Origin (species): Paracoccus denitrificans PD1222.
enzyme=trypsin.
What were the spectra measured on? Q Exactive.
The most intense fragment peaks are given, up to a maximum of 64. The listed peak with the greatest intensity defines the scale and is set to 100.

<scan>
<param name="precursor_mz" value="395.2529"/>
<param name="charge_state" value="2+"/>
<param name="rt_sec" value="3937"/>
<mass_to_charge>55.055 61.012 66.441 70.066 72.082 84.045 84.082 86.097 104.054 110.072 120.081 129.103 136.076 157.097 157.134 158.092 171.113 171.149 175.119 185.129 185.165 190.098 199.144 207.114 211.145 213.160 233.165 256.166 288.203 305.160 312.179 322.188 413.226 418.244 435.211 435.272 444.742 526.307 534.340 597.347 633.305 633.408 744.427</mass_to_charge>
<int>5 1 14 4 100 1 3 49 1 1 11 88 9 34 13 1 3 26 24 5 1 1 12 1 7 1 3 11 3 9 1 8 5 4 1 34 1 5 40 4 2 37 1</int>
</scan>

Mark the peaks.
175.119 y1; 322.188 y2; 435.272 y3; 534.340 y4; 633.408 y5; 157.097 b2; 256.166 b3; 158.092 y1-NH3; 305.160 y2-NH3; 418.244 y3-NH3; 129.103 a2; 171.149 internal VV-CO; 185.165 internal VL-CO; 199.144 internal VV; 213.160 internal VL; 72.082 immonium V; 86.097 immonium L/I; 120.081 immonium F

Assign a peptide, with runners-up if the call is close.
GVVVLFR [near certain, 99%]

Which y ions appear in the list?
y1, y2, y3, y4 and y5.

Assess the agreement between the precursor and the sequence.
Referenced to the computed m/z of 395.2527, the error is +0.5 ppm.

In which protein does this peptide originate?
3,4-dihydroxy-2-butanone 4-phosphate synthase (ribB, A1B2B1), residues 301 to 307.

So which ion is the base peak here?
The signal at m/z 72.082 corresponds to immonium V, namely the immonium ion of valine.